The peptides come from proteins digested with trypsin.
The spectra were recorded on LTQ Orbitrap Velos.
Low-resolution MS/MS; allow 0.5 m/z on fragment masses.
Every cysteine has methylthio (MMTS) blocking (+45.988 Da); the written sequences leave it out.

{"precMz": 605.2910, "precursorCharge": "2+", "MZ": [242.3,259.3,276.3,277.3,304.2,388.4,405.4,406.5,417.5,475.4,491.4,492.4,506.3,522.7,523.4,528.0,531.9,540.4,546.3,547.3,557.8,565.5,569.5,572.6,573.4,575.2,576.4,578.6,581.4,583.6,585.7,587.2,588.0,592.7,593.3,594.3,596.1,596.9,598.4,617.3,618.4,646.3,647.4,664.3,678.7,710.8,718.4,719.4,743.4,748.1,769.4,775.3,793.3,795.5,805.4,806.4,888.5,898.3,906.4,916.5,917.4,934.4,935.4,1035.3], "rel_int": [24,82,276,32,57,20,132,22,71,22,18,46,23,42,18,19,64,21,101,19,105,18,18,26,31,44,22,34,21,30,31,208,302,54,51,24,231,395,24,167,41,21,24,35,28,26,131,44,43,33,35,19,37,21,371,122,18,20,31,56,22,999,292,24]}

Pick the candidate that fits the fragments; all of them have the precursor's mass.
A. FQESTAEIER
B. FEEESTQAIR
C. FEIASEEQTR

FQESTAEIER (A).

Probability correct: 99%
Annotated peaks: b_2-NH3 259.3; b_2 276.3; y_2 304.2; b_3 405.4; b_3 M+1 406.5; y_3 417.5; b_4 492.4; y_4 546.3; y_4 M+1 547.3; b_5-H2O 575.2; b_5 593.3; b_5 M+1 594.3; p-H2O^2+ 596.1; y_5 617.3; y_5 M+1 618.4; b_6-H2O 646.3; b_6-NH3 647.4; b_6 664.3; y_6 718.4; y_6 M+1 719.4; b_7 793.3; y_7 805.4; y_7 M+1 806.4; b_8-H2O 888.5; b_8 906.4; y_8-H2O 916.5; y_8 934.4; y_8 M+1 935.4